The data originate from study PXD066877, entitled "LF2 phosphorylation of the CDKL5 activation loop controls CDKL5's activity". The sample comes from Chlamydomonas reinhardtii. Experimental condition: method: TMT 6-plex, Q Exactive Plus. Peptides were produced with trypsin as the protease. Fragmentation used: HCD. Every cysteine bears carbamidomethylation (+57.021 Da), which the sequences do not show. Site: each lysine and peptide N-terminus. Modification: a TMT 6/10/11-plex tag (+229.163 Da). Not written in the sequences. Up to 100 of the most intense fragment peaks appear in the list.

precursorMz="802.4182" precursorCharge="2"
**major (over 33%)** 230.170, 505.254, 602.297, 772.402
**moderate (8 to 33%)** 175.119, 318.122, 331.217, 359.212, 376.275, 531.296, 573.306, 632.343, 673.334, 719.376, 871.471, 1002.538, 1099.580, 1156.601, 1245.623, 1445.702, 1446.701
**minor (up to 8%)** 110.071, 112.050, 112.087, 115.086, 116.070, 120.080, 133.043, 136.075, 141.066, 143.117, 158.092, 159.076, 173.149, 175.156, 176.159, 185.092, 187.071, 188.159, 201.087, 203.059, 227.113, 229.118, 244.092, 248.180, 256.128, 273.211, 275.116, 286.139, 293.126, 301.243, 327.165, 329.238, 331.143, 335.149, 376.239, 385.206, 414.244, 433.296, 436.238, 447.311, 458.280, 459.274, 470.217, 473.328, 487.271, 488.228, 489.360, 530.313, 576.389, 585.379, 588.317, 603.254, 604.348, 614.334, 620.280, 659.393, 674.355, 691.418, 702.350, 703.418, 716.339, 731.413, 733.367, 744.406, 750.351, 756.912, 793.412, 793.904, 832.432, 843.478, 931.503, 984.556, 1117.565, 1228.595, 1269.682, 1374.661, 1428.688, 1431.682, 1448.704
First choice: EQDAVVLDGICR
How sure: almost certain
Other contenders: none found
Calculated mass: 1602.8238 Da | Precursor mass error: -1.2 ppm | Backbone bonds with an ion: 11 of 11 | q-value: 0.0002 | Source protein: NEDD8-activating enzyme E1 regulatory subunit (CHLRE_01g002350v5, A0A2K3E4R9) | Residues: 132-143 | Neutral mass: 1602.822 Da | Order not fixed by the main ion series: none
Matched peaks:
- 505.254: y4
- 602.297: b3
- 230.170: tag ion
- 772.402: b5
- 175.119: y1
- 1002.538: y9
- 673.334: b4
- 359.212: b1
- 871.471: b6
- 1099.580: b8
- 318.122: y2-NH3
- 331.217: a1
- 1156.601: b9
- 1245.623: y11
- 832.432: y7
- 487.271: b2
- 1117.565: y10
- 158.092: y1-NH3
- 984.556: b7
- 133.043: imm. C(cam)
- 733.367: y6
- 744.406: a5
- 488.228: y4-NH3
- 335.149: y2
- 112.087: imm. R-NH3
- 620.280: y5
- 286.139: int DAV
- 931.503: y8
- 459.274: a2
- 1228.595: y11-NH3
- 793.904: parent-NH3^2
- 603.254: y5-NH3
- 793.412: parent-H2O^2
- 159.076: int DA-CO
- 1269.682: b10
- 187.071: int DA
- 843.478: a6
- 229.118: int LD
- 331.143: int GIC
- 244.092: int QD
- 385.206: int DAVV
- 716.339: y6-NH3